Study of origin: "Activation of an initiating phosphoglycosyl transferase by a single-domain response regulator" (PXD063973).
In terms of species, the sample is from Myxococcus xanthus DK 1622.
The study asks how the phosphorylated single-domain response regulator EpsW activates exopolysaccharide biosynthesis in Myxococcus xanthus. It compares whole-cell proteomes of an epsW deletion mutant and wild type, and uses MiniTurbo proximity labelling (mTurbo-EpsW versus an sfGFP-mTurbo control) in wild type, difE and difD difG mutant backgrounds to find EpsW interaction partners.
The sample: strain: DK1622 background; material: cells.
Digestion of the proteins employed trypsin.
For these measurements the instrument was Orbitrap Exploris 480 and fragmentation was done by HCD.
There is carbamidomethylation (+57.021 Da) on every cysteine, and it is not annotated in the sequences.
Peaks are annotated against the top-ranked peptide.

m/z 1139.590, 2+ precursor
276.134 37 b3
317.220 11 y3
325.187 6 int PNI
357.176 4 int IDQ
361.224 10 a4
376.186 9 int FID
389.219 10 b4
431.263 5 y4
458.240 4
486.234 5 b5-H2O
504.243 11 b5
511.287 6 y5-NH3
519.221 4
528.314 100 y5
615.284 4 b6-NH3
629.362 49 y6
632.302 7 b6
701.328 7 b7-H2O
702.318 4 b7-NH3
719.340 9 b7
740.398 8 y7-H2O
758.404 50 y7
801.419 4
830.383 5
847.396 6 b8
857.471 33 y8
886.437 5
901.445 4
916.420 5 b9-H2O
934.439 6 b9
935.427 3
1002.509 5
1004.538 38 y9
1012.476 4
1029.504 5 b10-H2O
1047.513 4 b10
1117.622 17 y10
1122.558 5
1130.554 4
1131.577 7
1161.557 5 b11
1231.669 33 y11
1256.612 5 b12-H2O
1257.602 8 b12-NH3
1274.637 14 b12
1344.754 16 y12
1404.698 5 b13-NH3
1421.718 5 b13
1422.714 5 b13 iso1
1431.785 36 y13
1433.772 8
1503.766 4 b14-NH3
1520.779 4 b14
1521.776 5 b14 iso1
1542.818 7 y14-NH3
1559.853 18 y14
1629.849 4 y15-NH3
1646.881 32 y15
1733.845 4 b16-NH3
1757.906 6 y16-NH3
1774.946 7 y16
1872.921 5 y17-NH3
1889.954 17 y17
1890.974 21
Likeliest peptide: GAFIDQSQSLNLFVETPNIGK - firm
Modifications: none | Elemental formula: C102H160N26O33 | Theoretical neutral mass: 2277.1641 Da | Explained intensity: 90% | Bonds covered: 16 of 20 | Order not fixed by the main ion series: G1-F3, I19-K21